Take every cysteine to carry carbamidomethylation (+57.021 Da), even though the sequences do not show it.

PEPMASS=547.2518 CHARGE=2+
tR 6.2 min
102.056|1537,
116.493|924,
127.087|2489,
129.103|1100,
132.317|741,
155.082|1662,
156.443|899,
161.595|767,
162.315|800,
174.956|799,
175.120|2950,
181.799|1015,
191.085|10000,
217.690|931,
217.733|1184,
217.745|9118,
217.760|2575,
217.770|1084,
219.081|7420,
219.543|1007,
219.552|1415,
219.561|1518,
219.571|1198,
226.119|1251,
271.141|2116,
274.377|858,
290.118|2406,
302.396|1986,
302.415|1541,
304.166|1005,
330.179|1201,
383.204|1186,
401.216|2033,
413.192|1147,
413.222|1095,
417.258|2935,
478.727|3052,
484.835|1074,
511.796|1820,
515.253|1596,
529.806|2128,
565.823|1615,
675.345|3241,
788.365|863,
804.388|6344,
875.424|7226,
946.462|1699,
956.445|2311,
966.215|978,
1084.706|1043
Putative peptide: M[Oxidation]AAEEEK[GG]R [near certain, 99%]
Modifications: oxidation on M1 and a diglycine remnant of ubiquitin on K7
Chemical formula: C42H72N14O18S
Precursor mass error: +1.9 ppm
Matched intensity: 46%
Bond coverage: 6 of 7
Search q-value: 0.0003
Organism: Homo sapiens
Precursor neutral mass: 1092.489 Da
Marked peaks:
- 191.085: a2
- 219.081: b2
- 875.424: y6
- 804.388: y5
- 675.345: y4
- 175.120: y1
- 417.258: y2
- 290.118: b3
- 946.462: y7
- 155.082: b2-CH4SO
- 515.253: parent-CH4SO^2
- 102.056: Imm-E
- 226.119: b3-CH4SO

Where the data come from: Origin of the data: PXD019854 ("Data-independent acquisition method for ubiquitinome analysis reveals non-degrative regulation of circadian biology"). The sample was taken from Homo sapiens. Sample conditions: strain: U2OS; material: cells; treatment: MG132 (proteasome inhibitor); dose: 10 µM; time: 4 h; medium: DMEM with 10% fetal bovine serum; extract: diGly (K-ε-GG) antibody enrichment; fraction: pool P2. Digestion: trypsin. Spectra were acquired by HCD fragmentation; the instrument was Q Exactive.